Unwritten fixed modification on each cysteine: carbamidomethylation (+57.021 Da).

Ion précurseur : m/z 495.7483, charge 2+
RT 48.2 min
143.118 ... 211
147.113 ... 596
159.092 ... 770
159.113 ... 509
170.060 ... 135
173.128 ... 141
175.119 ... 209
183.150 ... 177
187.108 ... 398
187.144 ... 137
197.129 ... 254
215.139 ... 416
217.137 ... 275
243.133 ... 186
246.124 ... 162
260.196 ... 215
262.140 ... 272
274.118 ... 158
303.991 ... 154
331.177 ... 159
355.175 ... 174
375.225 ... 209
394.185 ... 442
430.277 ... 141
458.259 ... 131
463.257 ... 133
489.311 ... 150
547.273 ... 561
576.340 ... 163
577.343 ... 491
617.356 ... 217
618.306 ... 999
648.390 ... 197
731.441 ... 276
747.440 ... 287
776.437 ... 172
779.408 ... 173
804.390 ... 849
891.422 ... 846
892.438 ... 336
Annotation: 147.113 (y1 +K), 262.140 (y2 +D), 375.225 (y3 +L), 547.273 (y5 +GD), 618.306 (y6 +A), 804.390 (y7 +W), 891.422 (y8 +S), 187.108 (b2 +VS), 394.185 (y7-NH3 2+), 355.175 (b3-H2O), 159.113 (a2), 246.124 (internal SW-CO), 274.118 (internal SW), 159.092 (Imm-W)
Leading candidate: VSWAGDLDK - 99%
Formula: C44H67N11O15 | Mass error: +0.2 ppm | Share of listed intensity explained: 56% | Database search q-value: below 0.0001 | Species: Bos taurus | Observed mass: 989.482 Da

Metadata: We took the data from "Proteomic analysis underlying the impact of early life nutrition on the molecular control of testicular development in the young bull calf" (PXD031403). The material is from Bos taurus. Recorded for this sample: material: testes parenchyma. Proteins were proteolysed with trypsin. The instrument was Q Exactive, and the fragmentation method was HCD.